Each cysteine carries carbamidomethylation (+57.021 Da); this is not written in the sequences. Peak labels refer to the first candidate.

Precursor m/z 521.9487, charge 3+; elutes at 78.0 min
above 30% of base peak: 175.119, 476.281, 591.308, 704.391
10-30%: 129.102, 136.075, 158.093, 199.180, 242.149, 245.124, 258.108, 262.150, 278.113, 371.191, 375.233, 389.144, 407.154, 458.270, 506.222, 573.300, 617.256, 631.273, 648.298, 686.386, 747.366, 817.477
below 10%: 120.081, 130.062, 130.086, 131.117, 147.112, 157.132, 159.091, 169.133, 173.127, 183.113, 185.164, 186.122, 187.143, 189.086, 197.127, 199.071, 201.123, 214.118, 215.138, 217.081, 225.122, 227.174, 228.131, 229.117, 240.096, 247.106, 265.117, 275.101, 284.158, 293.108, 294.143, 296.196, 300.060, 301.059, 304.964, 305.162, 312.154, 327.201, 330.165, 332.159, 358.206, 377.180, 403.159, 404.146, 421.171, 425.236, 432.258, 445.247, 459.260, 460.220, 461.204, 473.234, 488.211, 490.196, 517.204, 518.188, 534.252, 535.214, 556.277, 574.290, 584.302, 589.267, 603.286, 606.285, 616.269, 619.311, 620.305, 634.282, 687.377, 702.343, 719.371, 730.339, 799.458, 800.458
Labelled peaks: 175.12 (y1 +R); 262.15 (y2 +S); 375.23 (y3 +L); 476.28 (y4 +T); 591.31 (y5 +D); 704.39 (y6 +L); 817.48 (y7 +L); 242.15 (b2 +IQ); 371.19 (b3 +E); 534.25 (b4 +Y); 648.30 (b5 +N); 747.37 (b6 +V); 158.09 (y1-NH3); 245.12 (y2-NH3); 358.21 (y3-NH3); 458.27 (y4-H2O); 459.26 (y4-NH3); 573.30 (y5-H2O); 686.39 (y6-H2O); 799.46 (y7-H2O); 225.12 (b2-NH3); 631.27 (b5-NH3); 730.34 (b6-NH3); 620.31 (a5); 719.37 (a6); 173.13 (internal LS-CO); 183.11 (internal LS-H2O); 186.12 (internal NV-CO); 187.14 (internal TL-CO); 189.09 (internal DT-CO); 197.13 (internal TL-H2O); 199.07 (internal DT-H2O); 199.18 (internal LL-CO); 201.12 (internal LS); 214.12 (internal NV); 215.14 (internal TL); 217.08 (internal DT); 227.17 (internal LL); 229.12 (internal LD); 240.10 (internal QE-H2O); 258.11 (internal QE); 278.11 (internal YN); 312.15 (internal LDT-H2O); 327.20 (internal NVL); 330.17 (internal LDT); 377.18 (internal YNV); 389.14 (internal EYN-H2O); 403.16 (internal QEY-H2O); 407.15 (internal EYN); 421.17 (internal QEY); 506.22 (internal EYNV); 535.21 (internal QEYN); 136.08 (immonium Y)
Proposed peptide: IQEYNVLLDTLSR
Posterior probability: 0.99
Lower-ranked matches: none in contention
PTMs: none
Intensity explained: 79%
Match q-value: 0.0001
Protein: Alpha-2-macroglobulin receptor-associated protein (Lrpap1, P55302)
Position in protein: 186-198
Observed mass: 1562.824 Da
Residues whose order the peaks leave open: I1-Q2

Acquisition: Source organism: Mus musculus. Sample details: material: male germ cells; fraction: fraction 3. The protein sample was treated with trypsin for digestion. How were the spectra acquired? On Q Exactive HF, using HCD.